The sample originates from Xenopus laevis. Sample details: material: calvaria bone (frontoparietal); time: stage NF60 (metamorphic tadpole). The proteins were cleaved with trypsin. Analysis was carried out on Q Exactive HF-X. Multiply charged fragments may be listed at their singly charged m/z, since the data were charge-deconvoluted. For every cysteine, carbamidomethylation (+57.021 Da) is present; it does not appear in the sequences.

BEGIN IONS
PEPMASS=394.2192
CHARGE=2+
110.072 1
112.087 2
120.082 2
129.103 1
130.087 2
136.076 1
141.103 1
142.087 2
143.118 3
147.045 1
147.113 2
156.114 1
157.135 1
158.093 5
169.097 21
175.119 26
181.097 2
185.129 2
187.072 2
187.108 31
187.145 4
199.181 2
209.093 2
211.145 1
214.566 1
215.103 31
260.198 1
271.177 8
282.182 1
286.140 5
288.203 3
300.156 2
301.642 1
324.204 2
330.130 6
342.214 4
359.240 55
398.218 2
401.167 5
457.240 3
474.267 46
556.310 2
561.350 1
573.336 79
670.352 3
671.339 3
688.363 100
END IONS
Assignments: 112.087 is imm. R-NH3, 157.135 is internal AL-CO, 158.093 is y1-NH3, 175.119 is y1, 185.129 is internal AL, 187.072 is internal DA, 187.108 is a2, 215.103 is b2, 271.177 is y2-NH3, 286.140 is internal VDA, 288.203 is y2, 300.156 is internal DAL, 330.130 is internal DVD, 342.214 is y3-NH3, 359.240 is y3, 401.167 is internal DVDA, 457.240 is y4-NH3, 474.267 is y4, 556.310 is y5-NH3, 573.336 is y5, 670.352 is y6-H2O, 671.339 is y6-NH3, 688.363 is y6
ID: VDVDALR
P(correct): 0.99
Formula: C33H58N10O12; Share of listed intensity explained: 88%; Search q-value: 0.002; From protein: Apolipoprotein A-I precursor (apoa1.S, Q7SZA1); Organism: Xenopus laevis; Observed mass: 786.424 Da; Residues the ladder does not order: none